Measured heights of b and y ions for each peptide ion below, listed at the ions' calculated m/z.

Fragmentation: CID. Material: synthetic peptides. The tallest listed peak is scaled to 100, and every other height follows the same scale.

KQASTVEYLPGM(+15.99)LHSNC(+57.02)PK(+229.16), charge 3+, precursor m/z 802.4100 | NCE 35
ion 374.205: 1 = y4^2+
ion 376.276: 19 = y1
ion 415.230: 5 = b4
ion 417.721: 1 = y5^2+
ion 454.230: 5 = b8^2+
ion 473.328: 41 = y2
ion 486.250: 19 = y6^2+
ion 510.772: 2 = b9^2+
ion 516.278: 7 = b5
ion 542.792: 7 = y7^2+
ion 559.298: 4 = b10^2+
ion 587.809: 6 = b11^2+
ion 615.346: 11 = b6
ion 616.310: 15 = y8^2+
ion 633.359: 18 = y3
ion 644.821: 4 = y9^2+
ion 661.326: 61 = b12^2+
ion 693.347: 88 = y10^2+
ion 717.869: 10 = b13^2+
ion 744.389: 42 = b7
ion 747.402: 28 = y4
ion 749.889: 11 = y11^2+
ion 786.398: 25 = b14^2+
ion 829.914: 15 = b15^2+
ion 831.421: 8 = y12^2+
ion 834.434: 65 = y5
ion 886.935: 13 = b16^2+
ion 895.942: 4 = y13^2+
ion 907.452: 45 = b8
ion 945.476: 4 = y14^2+
ion 966.951: 18 = b17^2+
ion 971.493: 29 = y6
ion 996.000: 1 = y15^2+
ion 1015.477: 8 = b18^2+
ion 1020.536: 100 = b9
ion 1039.516: 1 = y16^2+
ion 1084.577: 9 = y7
ion 1117.589: 8 = b10
ion 1174.610: 4 = b11
ion 1231.612: 3 = y8
ion 1288.634: 2 = y9
ion 1321.646: 12 = b12
ion 1385.687: 10 = y10
ion 1434.730: 9 = b13

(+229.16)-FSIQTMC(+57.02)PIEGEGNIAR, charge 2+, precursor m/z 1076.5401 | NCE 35
ion 377.239: 23 = b1
ion 464.271: 39 = b2
ion 473.283: 2 = y4
ion 530.305: 41 = y5
ion 577.355: 33 = b3
ion 608.293: 1 = y11^2+
ion 659.347: 3 = y6
ion 705.413: 53 = b4
ion 716.369: 81 = y7
ion 788.366: 12 = y14^2+
ion 806.461: 43 = b5
ion 844.908: 2 = y15^2+
ion 845.411: 24 = y8
ion 888.424: 1 = y16^2+
ion 937.501: 59 = b6
ion 958.495: 4 = y9
ion 1055.548: 100 = y10
ion 1097.532: 51 = b7
ion 1194.585: 1 = b8
ion 1215.579: 77 = y11
ion 1307.669: 18 = b9
ion 1346.619: 36 = y12
ion 1436.712: 28 = b10
ion 1447.667: 63 = y13
ion 1493.733: 1 = b11
ion 1575.725: 30 = y14
ion 1622.776: 26 = b12
ion 1688.809: 13 = y15
ion 1775.841: 22 = y16
ion 1793.840: 3 = b14
ion 1906.924: 4 = b15
ion 1977.961: 11 = b16

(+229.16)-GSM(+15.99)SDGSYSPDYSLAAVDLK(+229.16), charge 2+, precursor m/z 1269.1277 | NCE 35
ion 376.276: 8 = y1
ion 489.360: 100 = y2
ion 604.387: 31 = y3
ion 703.455: 15 = y4
ion 723.318: 54 = b5
ion 774.492: 23 = y5
ion 845.529: 23 = y6
ion 1030.435: 15 = b8
ion 1045.646: 23 = y8
ion 1117.467: 23 = b9
ion 1208.709: 85 = y9
ion 1329.547: 46 = b11
ion 1420.788: 46 = y11
ion 1492.610: 8 = b12
ion 1507.821: 23 = y12
ion 1670.884: 8 = y13
ion 1692.726: 8 = b14
ion 1763.763: 15 = b15
ion 1814.937: 77 = y15
ion 1834.800: 8 = b16
ion 1933.869: 15 = b17

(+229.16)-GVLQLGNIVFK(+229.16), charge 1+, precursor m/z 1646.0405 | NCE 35
ion 499.344: 7 = b3
ion 523.344: 12 = y2
ion 622.413: 17 = y3
ion 627.403: 24 = b4
ion 735.497: 6 = y4
ion 740.487: 21 = b5
ion 797.508: 11 = b6
ion 849.540: 7 = y5
ion 906.561: 28 = y6
ion 911.551: 75 = b7
ion 1019.645: 23 = y7
ion 1024.635: 85 = b8
ion 1123.704: 100 = b9
ion 1147.704: 18 = y8
ion 1260.788: 20 = y9
ion 1270.772: 66 = b10
ion 1359.856: 7 = y10

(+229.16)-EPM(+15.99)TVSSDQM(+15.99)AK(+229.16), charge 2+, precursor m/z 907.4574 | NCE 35
ion 359.213: 40 = b1
ion 722.407: 80 = y4
ion 728.355: 40 = y11^2+
ion 803.417: 40 = b5
ion 890.449: 100 = b6
ion 1011.498: 40 = y7
ion 1092.508: 60 = b8
ion 1455.702: 40 = y11

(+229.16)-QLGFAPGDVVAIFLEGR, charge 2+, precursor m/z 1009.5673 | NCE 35
ion 358.229: 30 = b1
ion 361.183: 1 = y3
ion 471.313: 21 = b2
ion 474.267: 5 = y4
ion 528.334: 30 = b3
ion 621.336: 14 = y5
ion 672.370: 1 = y13^2+
ion 675.403: 62 = b4
ion 734.420: 8 = y6
ion 745.904: 4 = y14^2+
ion 746.440: 76 = b5
ion 774.414: 3 = y15^2+
ion 805.457: 11 = y7
ion 830.956: 1 = y16^2+
ion 843.493: 3 = b6
ion 900.514: 3 = b7
ion 904.525: 10 = y8
ion 1003.594: 8 = y9
ion 1015.541: 15 = b8
ion 1114.609: 10 = b9
ion 1118.620: 3 = y10
ion 1175.642: 6 = y11
ion 1213.678: 9 = b10
ion 1272.695: 100 = y12
ion 1284.715: 10 = b11
ion 1343.732: 32 = y13
ion 1397.799: 12 = b12
ion 1490.800: 9 = y14
ion 1544.867: 4 = b13
ion 1547.822: 26 = y15
ion 1657.952: 2 = b14
ion 1660.906: 17 = y16
ion 1786.994: 4 = b15
ion 1844.016: 2 = b16

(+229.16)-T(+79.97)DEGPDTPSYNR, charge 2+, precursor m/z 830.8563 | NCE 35
ion 411.184: 6 = b1
ion 452.225: 2 = y3
ion 526.211: 19 = b2
ion 539.257: 2 = y4
ion 636.310: 20 = y5
ion 655.254: 17 = b3
ion 712.275: 10 = b4
ion 737.358: 100 = y6
ion 809.328: 7 = b5
ion 924.355: 62 = b6
ion 949.437: 8 = y8
ion 1006.459: 26 = y9
ion 1025.403: 3 = b7
ion 1135.501: 25 = y10
ion 1250.528: 12 = y11
ion 1486.594: 2 = b11

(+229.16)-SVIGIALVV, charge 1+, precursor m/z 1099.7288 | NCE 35
ion 416.271: 4 = b2
ion 529.355: 9 = b3
ion 586.376: 13 = b4
ion 699.460: 26 = b5
ion 770.497: 40 = b6
ion 883.581: 67 = b7
ion 982.650: 100 = b8

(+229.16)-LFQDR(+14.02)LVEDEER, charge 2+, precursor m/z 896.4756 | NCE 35
ion 304.162: 21 = y2
ion 343.254: 6 = b1
ion 433.204: 33 = y3
ion 490.323: 5 = b2
ion 530.275: 8 = y8^2+
ion 548.231: 16 = y4
ion 558.342: 2 = b7^2+
ion 618.381: 8 = b3
ion 622.864: 4 = b8^2+
ion 651.818: 1 = y10^2+
ion 677.274: 3 = y5
ion 680.377: 24 = b9^2+
ion 725.352: 4 = y11^2+
ion 733.408: 100 = b4
ion 744.898: 5 = b10^2+
ion 776.342: 3 = y6
ion 809.420: 15 = b11^2+
ion 889.426: 6 = y7
ion 903.525: 7 = b5
ion 1016.609: 1 = b6
ion 1059.543: 36 = y8
ion 1115.677: 3 = b7
ion 1174.570: 1 = y9
ion 1244.720: 21 = b8
ion 1359.747: 68 = b9
ion 1488.790: 27 = b10
ion 1617.832: 16 = b11

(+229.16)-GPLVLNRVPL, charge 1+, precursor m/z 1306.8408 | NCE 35
ion 484.324: 2 = y4
ion 497.328: 19 = b3
ion 596.397: 50 = b4
ion 598.367: 4 = y5
ion 709.481: 32 = b5
ion 711.451: 4 = y6
ion 810.520: 4 = y7
ion 823.524: 30 = b6
ion 979.625: 100 = b7
ion 1020.656: 8 = y9
ion 1078.693: 42 = b8
ion 1175.746: 8 = b9

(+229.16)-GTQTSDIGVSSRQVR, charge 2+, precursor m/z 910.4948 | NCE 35
ion 388.239: 1 = b2
ion 402.246: 2 = y3
ion 501.296: 4 = y9^2+
ion 516.298: 2 = b3
ion 558.347: 8 = y4
ion 617.346: 3 = b4
ion 645.379: 8 = y5
ion 652.849: 1 = y12^2+
ion 704.378: 2 = b5
ion 709.875: 4 = b12^2+
ion 716.879: 2 = y13^2+
ion 732.411: 4 = y6
ion 773.905: 1 = b13^2+
ion 819.405: 100 = b6
ion 823.439: 7 = b14^2+
ion 831.480: 9 = y7
ion 888.501: 38 = y8
ion 932.489: 4 = b7
ion 989.510: 2 = b8
ion 1001.585: 66 = y9
ion 1088.578: 4 = b9
ion 1116.612: 3 = y10
ion 1175.611: 2 = b10
ion 1203.644: 1 = y11
ion 1262.643: 1 = b11
ion 1304.692: 1 = y12
ion 1418.744: 1 = b12
ion 1546.802: 1 = b13
ion 1645.871: 8 = b14

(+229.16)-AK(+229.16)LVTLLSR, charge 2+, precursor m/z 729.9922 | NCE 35
ion 244.663: 3 = y4^2+
ion 262.151: 3 = y2
ion 301.207: 5 = b1
ion 344.721: 2 = y6^2+
ion 375.235: 5 = y3
ion 401.263: 1 = y7^2+
ion 435.812: 26 = b4^2+
ion 486.336: 63 = b5^2+
ion 488.319: 7 = y4
ion 542.878: 100 = b6^2+
ion 579.892: 9 = y8^2+
ion 589.367: 13 = y5
ion 599.420: 61 = b7^2+
ion 642.936: 36 = b8^2+
ion 658.465: 20 = b2
ion 688.435: 16 = y6
ion 771.549: 18 = b3
ion 801.519: 18 = y7
ion 870.618: 21 = b4
ion 971.665: 15 = b5
ion 1084.749: 18 = b6
ion 1158.777: 11 = y8
ion 1197.833: 18 = b7
ion 1284.865: 24 = b8

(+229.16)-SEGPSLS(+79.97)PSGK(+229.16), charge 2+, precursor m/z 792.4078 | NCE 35
ion 317.202: 3 = b1
ion 376.276: 10 = y1
ion 433.297: 6 = y2
ion 446.245: 16 = b2
ion 503.266: 5 = b3
ion 520.329: 4 = y3
ion 541.278: 3 = y8^2+
ion 600.319: 2 = b4
ion 617.382: 100 = y4
ion 634.310: 2 = y10^2+
ion 687.351: 10 = b5
ion 784.380: 4 = y5
ion 800.435: 6 = b6
ion 897.464: 3 = y6
ion 967.434: 2 = b7
ion 984.496: 3 = y7
ion 1081.549: 3 = y8
ion 1138.571: 6 = y9
ion 1208.540: 2 = b10